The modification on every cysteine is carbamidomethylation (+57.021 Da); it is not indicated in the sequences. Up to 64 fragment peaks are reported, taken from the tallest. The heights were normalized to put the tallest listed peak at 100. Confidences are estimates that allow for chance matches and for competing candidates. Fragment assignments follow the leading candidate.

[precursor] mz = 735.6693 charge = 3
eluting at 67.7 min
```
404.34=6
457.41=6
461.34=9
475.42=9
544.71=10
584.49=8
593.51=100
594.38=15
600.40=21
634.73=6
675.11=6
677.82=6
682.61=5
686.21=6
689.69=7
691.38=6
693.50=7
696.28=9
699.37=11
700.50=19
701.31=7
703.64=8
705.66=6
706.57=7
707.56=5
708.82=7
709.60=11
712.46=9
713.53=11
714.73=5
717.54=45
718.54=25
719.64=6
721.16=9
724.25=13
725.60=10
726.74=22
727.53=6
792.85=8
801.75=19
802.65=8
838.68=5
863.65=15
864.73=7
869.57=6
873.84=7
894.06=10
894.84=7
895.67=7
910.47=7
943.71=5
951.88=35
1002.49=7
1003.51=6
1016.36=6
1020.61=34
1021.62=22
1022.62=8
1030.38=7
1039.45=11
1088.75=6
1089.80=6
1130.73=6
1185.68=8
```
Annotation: y3 (404.34), y4 (461.34), y6 (703.64), y7 (863.65), y9 (1088.75), y10 (1185.68), y10²⁺ (593.51), y13²⁺ (801.75), y15²⁺ (894.06), y16²⁺ (951.88), b8 (1020.61), b17²⁺ (1030.38), y10-H2O²⁺ (584.49), b8-H2O (1002.49), y7 iso1 (864.73), b8 iso1 (1021.62), y9 iso1 (1089.80)
Matches:
1. CE[Methyl]DGKWTEPPKCIEGQEK, favoured, 75%
2. CED[Methyl]GKWTEPPKCIEGQEK, outside chance, 10%
The site of the modification is ambiguous.
From protein: Coagulation factor XIII B chain (F13B, P05160); Taxon: Homo sapiens; Precursor neutral mass: 2203.986 Da

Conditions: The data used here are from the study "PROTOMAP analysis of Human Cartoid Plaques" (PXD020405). Species: Homo sapiens. Protein cleavage by trypsin. Peptides were fragmented with CID. Fragment m/z values are accurate only to about 0.5.